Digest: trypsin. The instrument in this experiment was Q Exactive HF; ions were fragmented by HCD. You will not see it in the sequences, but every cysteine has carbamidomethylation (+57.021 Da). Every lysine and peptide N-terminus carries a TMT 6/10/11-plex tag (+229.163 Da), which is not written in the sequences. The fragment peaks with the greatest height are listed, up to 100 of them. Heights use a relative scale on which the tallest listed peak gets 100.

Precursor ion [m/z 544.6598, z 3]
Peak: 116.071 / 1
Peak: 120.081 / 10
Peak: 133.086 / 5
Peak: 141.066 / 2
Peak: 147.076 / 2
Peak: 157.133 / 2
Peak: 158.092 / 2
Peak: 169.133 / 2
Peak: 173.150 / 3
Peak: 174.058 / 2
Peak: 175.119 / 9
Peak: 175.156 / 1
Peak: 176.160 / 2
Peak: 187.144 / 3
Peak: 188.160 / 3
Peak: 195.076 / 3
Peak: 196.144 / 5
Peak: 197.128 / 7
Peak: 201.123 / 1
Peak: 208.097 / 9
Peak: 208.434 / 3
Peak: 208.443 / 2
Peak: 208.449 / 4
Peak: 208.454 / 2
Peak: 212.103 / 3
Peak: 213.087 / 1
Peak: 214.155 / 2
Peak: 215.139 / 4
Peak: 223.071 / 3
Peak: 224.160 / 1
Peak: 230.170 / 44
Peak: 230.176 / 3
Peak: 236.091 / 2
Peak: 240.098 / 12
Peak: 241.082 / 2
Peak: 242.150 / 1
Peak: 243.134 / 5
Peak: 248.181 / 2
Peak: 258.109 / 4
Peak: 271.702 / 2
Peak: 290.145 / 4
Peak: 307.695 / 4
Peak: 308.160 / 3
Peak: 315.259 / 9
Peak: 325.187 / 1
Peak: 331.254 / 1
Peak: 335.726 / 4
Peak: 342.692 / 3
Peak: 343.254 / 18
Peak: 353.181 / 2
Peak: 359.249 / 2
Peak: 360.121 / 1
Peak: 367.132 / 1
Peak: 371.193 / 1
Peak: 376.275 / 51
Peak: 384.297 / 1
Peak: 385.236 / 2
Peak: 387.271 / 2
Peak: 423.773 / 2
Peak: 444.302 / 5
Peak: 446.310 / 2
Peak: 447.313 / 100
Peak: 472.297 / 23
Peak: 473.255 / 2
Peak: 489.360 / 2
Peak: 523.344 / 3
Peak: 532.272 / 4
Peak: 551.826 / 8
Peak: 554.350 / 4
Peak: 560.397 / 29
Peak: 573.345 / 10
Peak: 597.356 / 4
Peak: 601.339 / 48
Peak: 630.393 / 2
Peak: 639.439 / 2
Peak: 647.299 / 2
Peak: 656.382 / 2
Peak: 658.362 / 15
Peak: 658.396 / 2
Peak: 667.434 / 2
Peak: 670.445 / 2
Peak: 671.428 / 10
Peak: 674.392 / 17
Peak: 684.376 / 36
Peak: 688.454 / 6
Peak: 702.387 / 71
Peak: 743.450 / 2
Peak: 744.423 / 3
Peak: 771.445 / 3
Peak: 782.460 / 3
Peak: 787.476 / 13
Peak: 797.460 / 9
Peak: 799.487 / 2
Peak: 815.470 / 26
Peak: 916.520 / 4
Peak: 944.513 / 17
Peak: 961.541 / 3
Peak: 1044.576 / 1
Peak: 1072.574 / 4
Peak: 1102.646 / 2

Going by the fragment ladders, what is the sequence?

The precursor is at m/z 544.6598, its charge is 3+, and its neutral mass is 1630.958 Da.

The y series is read from the C-terminus and starts from water plus a proton (19.018):
y1 376.275: +357.257 = K(+229.16)
y2 447.313: +71.038 = A
y3 560.397: +113.084 = L/I
y4 688.454: +128.057 = Q
Gap between the last y ion and the whole peptide (MH+): 943.51 = unidentified residues

b ladder (N-terminus first), start = proton (1.007):
b1 343.254: +342.247 = L/I with the terminal +229.16
b2 472.297: +129.043 = E
b3 601.339: +129.042 = E
b4 702.387: +101.048 = T
b5 815.470: +113.083 = L/I
b6 944.513: +129.043 = E
b7 1072.574: +128.061 = Q
MH+ - H2O - last b ion: 541.38 = unidentified residues

Spectrum assigned to LEETLEQLAK (calc. 1630.955 Da). Note that the steps do not separate L from I.

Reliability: fairly confident
Peak labels:
187.144  internal-TL-CO
197.128  internal-TL-H2O
214.155  internal-QL-CO
215.139  internal-TL
224.160  y2++
230.170  tag ion
240.098  internal-EQ-H2O
242.150  internal-QL
243.134  internal-LE
258.109  internal-EQ
315.259  a1
343.254  b1
353.181  internal-LEQ-H2O
359.249  y1-NH3
371.193  internal-LEQ
376.275  y1
444.302  a2
447.313  y2
472.297  b2
560.397  y3
573.345  a3
601.339  b3
670.445  y4-H2O
671.428  y4-NH3
674.392  a4
684.376  b4-H2O
688.454  y4
702.387  b4
787.476  a5
797.460  b5-H2O
799.487  y5-H2O
815.470  b5
916.520  a6
944.513  b6
1044.576  a7
1072.574  b7